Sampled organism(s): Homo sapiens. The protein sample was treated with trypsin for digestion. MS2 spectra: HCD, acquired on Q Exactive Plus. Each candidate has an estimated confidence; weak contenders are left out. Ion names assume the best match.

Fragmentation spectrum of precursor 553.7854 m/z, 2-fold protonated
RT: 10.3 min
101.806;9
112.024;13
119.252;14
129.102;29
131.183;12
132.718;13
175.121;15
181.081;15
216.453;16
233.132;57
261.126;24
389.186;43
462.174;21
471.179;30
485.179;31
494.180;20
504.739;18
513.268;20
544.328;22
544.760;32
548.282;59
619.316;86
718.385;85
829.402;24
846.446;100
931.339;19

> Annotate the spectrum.
- y(1), 175.121
- a(2), 233.132
- b(2), 261.126
- b(3), 389.186
- y(5), 548.282
- y(6), 619.316
- y(7), 718.385
- y(8), 846.446

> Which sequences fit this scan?
M[+15.9949]LQVASQASR (high, 99%)

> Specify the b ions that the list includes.
b2 and b3.